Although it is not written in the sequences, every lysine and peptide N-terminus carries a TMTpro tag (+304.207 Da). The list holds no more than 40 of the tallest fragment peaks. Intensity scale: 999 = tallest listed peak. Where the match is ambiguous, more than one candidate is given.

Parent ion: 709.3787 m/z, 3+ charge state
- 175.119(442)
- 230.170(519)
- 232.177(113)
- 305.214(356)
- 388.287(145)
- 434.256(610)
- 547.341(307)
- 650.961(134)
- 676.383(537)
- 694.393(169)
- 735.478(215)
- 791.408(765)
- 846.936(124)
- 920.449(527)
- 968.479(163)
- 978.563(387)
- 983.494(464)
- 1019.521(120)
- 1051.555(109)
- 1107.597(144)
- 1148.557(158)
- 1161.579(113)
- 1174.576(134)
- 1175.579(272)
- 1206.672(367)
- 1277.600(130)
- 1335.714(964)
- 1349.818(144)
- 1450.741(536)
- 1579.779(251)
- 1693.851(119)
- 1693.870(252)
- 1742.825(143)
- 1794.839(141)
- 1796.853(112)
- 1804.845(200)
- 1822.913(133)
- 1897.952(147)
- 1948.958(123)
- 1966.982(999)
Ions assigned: y1+ +R (175.119); y3+ +QK (735.478); y5+ +NE (978.563); y6+ +E (1107.597); y7+ +V (1206.672); y8+ +E (1335.714); y9+ +N[+0.9840] (1450.741); y10+ +E (1579.779); y11++ +L (846.936); b1+ +E (434.256); b2+ +L (547.341); b3+ +E (676.383); b4+ +N[+0.9840] (791.408); b5+ +E (920.449); b6+ +V (1019.521); b7+ +E (1148.557); whole tag (305.214)
Best match: ELEN[+0.9840]EVENEQKR
Reliability: very high
Elemental formula: C77[13C]14H150N20[15N]4O33
Mass error: -0.3 ppm
Matched intensity: 58%
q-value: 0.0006
Order taken from the database: N8-E9, Q10-K11

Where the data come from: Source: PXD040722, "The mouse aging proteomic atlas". Sample origin: Mus musculus. Conditions of this sample: strain: C57BL/6J; genotype: wild type; mixed in run: ages 6, 15, 24 and 30 months. The protein sample was treated with trypsin for digestion. The peptides were measured on Orbitrap Fusion Lumos.